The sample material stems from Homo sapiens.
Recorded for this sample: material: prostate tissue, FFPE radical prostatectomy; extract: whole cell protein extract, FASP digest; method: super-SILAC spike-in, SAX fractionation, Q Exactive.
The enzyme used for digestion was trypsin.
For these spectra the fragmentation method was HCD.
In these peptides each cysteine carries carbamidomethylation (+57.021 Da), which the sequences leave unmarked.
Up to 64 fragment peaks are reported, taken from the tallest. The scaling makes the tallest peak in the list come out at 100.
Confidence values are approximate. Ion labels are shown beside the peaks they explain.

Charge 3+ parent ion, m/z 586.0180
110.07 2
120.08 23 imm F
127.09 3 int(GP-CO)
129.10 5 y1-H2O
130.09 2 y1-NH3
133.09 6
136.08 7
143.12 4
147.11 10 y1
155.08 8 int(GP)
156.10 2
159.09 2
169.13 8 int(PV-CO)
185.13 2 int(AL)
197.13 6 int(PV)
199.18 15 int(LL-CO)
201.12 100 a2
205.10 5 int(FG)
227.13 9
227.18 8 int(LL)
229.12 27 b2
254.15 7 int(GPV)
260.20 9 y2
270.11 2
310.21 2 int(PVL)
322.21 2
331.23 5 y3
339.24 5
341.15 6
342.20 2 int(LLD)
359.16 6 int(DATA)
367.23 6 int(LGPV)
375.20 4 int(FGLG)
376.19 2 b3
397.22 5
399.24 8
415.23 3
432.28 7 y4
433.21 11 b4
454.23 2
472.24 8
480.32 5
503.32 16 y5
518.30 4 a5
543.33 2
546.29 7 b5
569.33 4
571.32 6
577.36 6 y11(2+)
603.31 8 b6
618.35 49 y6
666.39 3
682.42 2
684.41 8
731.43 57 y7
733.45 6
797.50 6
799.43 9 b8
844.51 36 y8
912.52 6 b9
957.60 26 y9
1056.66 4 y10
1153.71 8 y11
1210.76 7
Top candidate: DIFGLGPVLLLDATALK
Assignment confidence: 0.99
Lower-ranked matches: -
PTMs: none
Theoretical neutral mass: 1755.0182 Da
Precursor error: +7.9 ppm
Bond coverage: 15 of 16
From protein: Interferon-related developmental regulator 2 (IFRD2, Q12894)
Taxon: Homo sapiens
Observed mass: 1755.032 Da
Stretches of unproven order: D1-I2